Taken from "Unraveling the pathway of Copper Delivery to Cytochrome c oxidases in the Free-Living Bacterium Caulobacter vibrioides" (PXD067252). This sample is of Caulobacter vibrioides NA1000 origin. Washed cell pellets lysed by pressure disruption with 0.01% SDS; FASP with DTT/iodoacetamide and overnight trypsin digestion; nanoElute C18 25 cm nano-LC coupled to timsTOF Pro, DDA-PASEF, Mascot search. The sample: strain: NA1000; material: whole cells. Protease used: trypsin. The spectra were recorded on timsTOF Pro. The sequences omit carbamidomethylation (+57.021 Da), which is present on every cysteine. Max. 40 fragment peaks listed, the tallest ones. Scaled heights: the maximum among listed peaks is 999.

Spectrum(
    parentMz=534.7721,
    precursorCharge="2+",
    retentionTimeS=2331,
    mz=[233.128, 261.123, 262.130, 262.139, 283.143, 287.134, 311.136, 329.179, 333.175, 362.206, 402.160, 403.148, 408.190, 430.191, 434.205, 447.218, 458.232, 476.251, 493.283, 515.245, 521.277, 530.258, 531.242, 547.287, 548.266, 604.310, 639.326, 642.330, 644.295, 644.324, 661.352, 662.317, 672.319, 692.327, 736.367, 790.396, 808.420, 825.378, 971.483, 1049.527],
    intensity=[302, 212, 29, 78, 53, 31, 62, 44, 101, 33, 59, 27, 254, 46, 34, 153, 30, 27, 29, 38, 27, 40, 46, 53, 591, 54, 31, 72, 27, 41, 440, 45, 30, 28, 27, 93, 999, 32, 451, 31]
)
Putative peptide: PYFITNADK, almost certain, 99%
Elemental formula: C50H73N11O15; Mass error: +0.8 ppm; Bonds covered: 7 of 8; Peptide ends: one end was not made by the enzyme; Order taken from the database: D8-K9
Fragment matches:
262.139: y2
333.175: y3
447.218: y4
548.266: y5
661.352: y6
808.420: y7
971.483: y8
261.123: b2
408.190: b3
521.277: b4
736.367: b6
430.191: y4-NH3
530.258: y5-H2O
531.242: y5-NH3
644.324: y6-NH3
604.310: b5-H2O
233.128: a2
493.283: a4
283.143: int YF-CO
287.134: int TNA
311.136: int YF
329.179: int ITN
362.206: int FIT
402.160: int TNAD
476.251: int FITN